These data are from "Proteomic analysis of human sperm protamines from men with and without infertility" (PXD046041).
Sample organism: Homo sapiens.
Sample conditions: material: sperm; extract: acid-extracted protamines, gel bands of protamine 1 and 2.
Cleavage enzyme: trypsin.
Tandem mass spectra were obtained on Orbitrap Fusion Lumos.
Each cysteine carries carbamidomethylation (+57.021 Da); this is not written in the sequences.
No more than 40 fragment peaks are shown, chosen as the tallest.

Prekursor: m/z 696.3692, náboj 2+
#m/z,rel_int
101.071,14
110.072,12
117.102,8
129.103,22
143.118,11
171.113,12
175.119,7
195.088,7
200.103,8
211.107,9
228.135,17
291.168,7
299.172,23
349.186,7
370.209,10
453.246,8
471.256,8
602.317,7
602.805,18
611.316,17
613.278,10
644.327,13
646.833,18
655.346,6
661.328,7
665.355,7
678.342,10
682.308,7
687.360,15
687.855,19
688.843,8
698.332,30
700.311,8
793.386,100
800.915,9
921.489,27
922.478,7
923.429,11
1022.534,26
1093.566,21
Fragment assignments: 101.071 (imm(Q)); 143.118 (a2); 171.113 (b2); 175.119 (y1); 200.103 (AQ internal); 299.172 (b3); 349.186 (y3); 370.209 (b4); 453.246 (b5-H2O); 471.256 (b5); 602.317 (y11-H2O 2+); 602.805 (y11-NH3 2+); 611.316 (y11 2+); 646.833 (y12 2+); 687.360 (precursor-H2O 2+); 687.855 (precursor-NH3 2+); 793.386 (y7); 921.489 (y8); 1022.534 (y9); 1093.566 (y10)
Match: VAQATKPAFESSR
Certainty: 99%
Matched intensity: 63%; Protein: RNA-binding motif protein, X-linked-like-2 (RBMXL2, O75526); Protein positions: 81-93; Precursor neutral mass: 1390.724 Da